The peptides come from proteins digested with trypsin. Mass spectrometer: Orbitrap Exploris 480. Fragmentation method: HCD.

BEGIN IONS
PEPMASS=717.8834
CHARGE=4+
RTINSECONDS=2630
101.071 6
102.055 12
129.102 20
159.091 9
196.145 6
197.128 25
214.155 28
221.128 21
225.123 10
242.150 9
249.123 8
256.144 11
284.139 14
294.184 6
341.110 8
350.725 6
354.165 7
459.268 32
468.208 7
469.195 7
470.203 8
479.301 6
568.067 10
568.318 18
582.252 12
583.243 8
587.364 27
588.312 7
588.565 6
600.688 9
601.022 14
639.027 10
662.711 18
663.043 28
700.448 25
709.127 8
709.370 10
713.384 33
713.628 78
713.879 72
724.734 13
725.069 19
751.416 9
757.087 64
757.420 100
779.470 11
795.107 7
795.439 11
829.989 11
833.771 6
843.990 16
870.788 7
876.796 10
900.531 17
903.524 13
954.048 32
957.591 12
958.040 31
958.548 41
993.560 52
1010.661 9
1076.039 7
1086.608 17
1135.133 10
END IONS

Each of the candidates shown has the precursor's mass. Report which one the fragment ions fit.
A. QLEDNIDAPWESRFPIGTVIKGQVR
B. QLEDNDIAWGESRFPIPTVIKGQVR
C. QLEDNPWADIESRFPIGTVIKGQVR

C fits best.

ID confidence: 99%
Labelled peaks: 101.071 = a1; 102.055 = imm. E; 159.091 = imm. W; 214.155 = a2; 225.123 = b2-NH3; 242.150 = b2; 256.144 = internal PW-CO; 284.139 = internal PW; 294.184 = y5^2; 350.725 = y6^2; 354.165 = b3-NH3; 459.268 = y4; 468.208 = b4-H2O; 469.195 = b4-NH3; 470.203 = internal PWAD; 479.301 = y9^2; 582.252 = b5-H2O; 583.243 = b5-NH3; 587.364 = y5; 600.688 = y16^3; 601.022 = y16^3 isotope; 639.027 = y17^3; 662.711 = y18^3; 663.043 = y18^3 isotope; 700.448 = y6; 713.384 = parent-H2O^4; 713.628 = parent-NH3^4; 713.879 = parent-NH3^4 isotope; 724.734 = y19^3; 725.069 = y19^3 isotope; 757.087 = y20^3; 757.420 = y20^3 isotope; 779.470 = y14^2; 795.107 = y21^3; 795.439 = y21^3 isotope; 843.990 = y15^2; 900.531 = y16^2; 957.591 = y9; 958.040 = y17^2; 958.548 = y17^2 isotope; 993.560 = y18^2; 1076.039 = b19-H2O^2; 1086.608 = y19^2; 1135.133 = y20^2